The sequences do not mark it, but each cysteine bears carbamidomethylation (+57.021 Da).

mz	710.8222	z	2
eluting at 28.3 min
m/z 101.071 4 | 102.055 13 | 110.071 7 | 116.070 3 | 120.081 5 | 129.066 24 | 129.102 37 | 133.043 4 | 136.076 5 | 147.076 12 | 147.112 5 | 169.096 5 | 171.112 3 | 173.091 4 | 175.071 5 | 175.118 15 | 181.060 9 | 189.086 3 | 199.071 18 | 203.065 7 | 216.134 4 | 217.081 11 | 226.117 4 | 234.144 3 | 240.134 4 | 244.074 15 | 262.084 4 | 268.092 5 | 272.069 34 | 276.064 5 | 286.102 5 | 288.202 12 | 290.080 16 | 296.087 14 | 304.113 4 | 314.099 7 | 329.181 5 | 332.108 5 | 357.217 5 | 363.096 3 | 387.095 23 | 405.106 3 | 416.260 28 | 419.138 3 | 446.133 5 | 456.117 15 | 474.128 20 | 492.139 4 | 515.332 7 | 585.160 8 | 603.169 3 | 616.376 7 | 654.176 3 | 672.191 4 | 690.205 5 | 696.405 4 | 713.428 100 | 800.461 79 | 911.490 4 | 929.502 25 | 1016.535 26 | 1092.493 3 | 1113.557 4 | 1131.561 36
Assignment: ECDSESPTVQLR [0.99]
Modified residues: only the fixed ones; Monoisotopic mass: 1419.6300 Da; Precursor error: -0.1 ppm; Intensity explained: 73%; Organism: Homo sapiens; Order not fixed by the main ion series: E1-C2
What each peak is:
y6: 713.428
y7: 800.461
y10: 1131.561
b2-H2O: 272.069
y3: 416.260
y9: 1016.535
y8: 929.502
b3-H2O: 387.095
b4-H2O: 474.128
internal SE-H2O: 199.071
b2: 290.080
y1: 175.118
a1: 102.055
y2: 288.202
internal SE: 217.081
internal DS: 203.065
y4: 515.332
y5: 616.376
internal DSE-H2O: 314.099
internal CD: 276.064
b6-H2O: 690.205
internal TVQ: 329.181
internal DS-CO: 175.071
internal SES-H2O: 286.102
y6++: 357.217
internal DSE: 332.108
Imm-Q: 101.071
internal SES: 304.113
a2: 262.084
y8-H2O: 911.490
y6-NH3: 696.405
y10-H2O: 1113.557
Imm-C(cam): 133.043
b4: 492.139
internal SE-CO: 189.086
b5-H2O: 603.169
internal CDS: 363.096
internal DSES: 419.138
b3: 405.106

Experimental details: The sample was prepared from Homo sapiens. Sample conditions: material: ejaculated spermatozoa. The experiment used HCD for fragmentation.